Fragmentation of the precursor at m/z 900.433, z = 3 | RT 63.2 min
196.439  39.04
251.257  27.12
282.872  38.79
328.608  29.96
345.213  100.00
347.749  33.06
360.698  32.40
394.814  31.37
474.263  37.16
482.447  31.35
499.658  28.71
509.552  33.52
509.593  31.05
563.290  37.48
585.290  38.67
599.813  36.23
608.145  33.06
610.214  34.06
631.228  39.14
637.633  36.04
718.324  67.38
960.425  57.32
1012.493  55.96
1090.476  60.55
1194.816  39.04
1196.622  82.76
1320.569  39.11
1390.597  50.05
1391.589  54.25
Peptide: TAINKEEPELAIATEENQDEEPTK
Reliability: high
Other possibilities: nothing close
Modifications: none
Molecular formula: C113H183N29O47
Backbone bonds with an ion: 7 of 23
Source protein: Transcription elongation regulator 1 (TCERG1, A0A671VSI0)
Position in protein: 527-550
Protein's organism: Sparus aurata
Measured neutral mass: 2698.277 Da
Order not shown by the fragments: T1-E9, A13-E16, N17-Q18, D19-E21, P22-K24
Explained peaks: 345.213 [y3], 563.290 [b10++], 585.290 [y5-H2O], 718.324 [y6], 960.425 [y8], 1012.493 [b9], 1196.622 [b11], 1390.597 [y12], 1391.589 [y12 13C]

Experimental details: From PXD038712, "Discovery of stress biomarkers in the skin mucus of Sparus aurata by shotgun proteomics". In terms of species, the sample is from Sparus aurata. Recorded for this sample: material: skin mucus; treatment: hypoxia. Peptides were generated by digestion with trypsin. These spectra were measured on Q Exactive.